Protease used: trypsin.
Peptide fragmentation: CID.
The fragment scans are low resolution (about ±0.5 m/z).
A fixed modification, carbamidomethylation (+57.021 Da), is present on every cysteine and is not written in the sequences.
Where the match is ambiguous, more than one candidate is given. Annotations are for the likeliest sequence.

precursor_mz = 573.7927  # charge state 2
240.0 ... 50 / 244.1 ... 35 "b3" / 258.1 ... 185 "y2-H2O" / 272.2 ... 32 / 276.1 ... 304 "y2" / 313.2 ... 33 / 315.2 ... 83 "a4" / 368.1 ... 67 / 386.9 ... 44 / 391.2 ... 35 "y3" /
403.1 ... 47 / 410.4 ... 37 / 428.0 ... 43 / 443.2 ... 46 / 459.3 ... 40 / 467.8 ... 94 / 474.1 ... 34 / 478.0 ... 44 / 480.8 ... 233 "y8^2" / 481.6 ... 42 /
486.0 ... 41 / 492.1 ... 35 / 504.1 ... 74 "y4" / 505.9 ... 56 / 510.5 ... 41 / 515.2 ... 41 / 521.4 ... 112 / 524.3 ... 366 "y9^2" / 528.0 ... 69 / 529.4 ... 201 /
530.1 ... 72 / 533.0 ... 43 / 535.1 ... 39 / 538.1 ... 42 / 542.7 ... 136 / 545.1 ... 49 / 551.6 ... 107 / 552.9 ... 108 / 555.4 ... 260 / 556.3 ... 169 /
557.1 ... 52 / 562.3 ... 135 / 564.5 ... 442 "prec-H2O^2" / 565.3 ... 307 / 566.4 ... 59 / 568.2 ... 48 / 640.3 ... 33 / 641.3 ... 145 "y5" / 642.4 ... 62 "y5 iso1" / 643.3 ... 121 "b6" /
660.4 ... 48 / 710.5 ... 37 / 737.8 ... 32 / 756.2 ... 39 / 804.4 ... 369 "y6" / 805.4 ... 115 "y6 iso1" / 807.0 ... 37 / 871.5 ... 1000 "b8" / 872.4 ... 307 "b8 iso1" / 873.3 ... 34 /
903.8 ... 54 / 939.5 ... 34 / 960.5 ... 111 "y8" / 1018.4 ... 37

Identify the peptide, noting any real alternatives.
VSGVYHLDEK
Estimated confidence: 99%

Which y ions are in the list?
y2, y3, y4, y5, y6, y8 and y9.